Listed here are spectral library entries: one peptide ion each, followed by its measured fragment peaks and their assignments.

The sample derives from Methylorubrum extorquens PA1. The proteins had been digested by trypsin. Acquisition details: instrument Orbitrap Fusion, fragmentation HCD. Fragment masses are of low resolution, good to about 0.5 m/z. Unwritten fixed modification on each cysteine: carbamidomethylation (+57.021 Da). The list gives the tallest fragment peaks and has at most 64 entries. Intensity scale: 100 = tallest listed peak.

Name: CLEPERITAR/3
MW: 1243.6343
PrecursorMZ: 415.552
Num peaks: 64
115.04 3
116.05 3
133.04 12 a1
155.10 5
158.12 5
161.02 5
169.18 5
175.12 10 y1
177.23 3
180.97 3
183.14 3
185.30 7
186.20 4
198.77 3
215.25 4
228.22 5
229.14 18 y2-NH3
246.14 44 y2 or a2
247.19 9
274.19 7 b2
276.22 3
281.60 6
290.03 5
308.66 8 y5^2
319.02 4
333.19 4
338.20 4
347.28 8 y3
353.14 3
366.34 2
367.07 3
373.49 4
378.59 3
391.31 3
396.22 3
403.26 4 b3
404.26 4
409.87 18 precursor-H2O^3
413.09 7
421.97 100 y7^2
422.89 7
453.37 3
455.61 3
460.48 6 y4
461.33 3
462.35 3
468.36 4
477.51 37 y8-H2O^2
478.43 3
486.59 72 y8^2
487.36 5
543.10 32 y9^2
543.83 6
579.42 3
580.69 2
589.61 4
600.62 4
601.45 5
616.61 8 y5
629.36 3 b5
686.75 5
687.48 3
688.17 3
825.64 3
Assignment confidence: near certain, 99%

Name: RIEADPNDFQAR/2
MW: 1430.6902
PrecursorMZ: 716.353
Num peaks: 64
129.10 4 a1
131.09 8
157.10 5
175.12 7 y1
208.18 4
242.08 22 a2
270.35 4 b2
301.29 9
301.99 9
327.12 4
356.23 9 y3-H2O
357.21 5
370.40 5
382.18 3 b3-NH3
399.15 3
468.14 5
481.61 4
486.40 4
487.30 5
488.35 4
503.24 8
509.31 3
513.42 6
514.82 13
521.45 29 y4
522.74 4
531.41 5
568.48 11 b5-NH3
569.39 4 b5-NH3 iso1
585.41 95 b5
586.40 24 b5 iso1
595.65 9
597.72 5
599.56 7
601.78 6
604.46 7
618.50 4 y5-H2O
643.55 7
690.83 5
695.42 6
699.71 4
708.01 32
718.50 5
804.94 3
813.63 3
820.46 8
830.70 4
839.55 4
841.52 3
847.47 100 y7
848.53 21 y7 iso1
911.57 23 b8
948.56 10
1033.61 5 y9
1034.74 6
1058.62 6 b9
1130.73 11
1189.75 7
1190.76 9
1258.54 5
1275.94 5
1276.77 4
1293.81 4
1294.81 6
Assignment confidence: near certain, 99%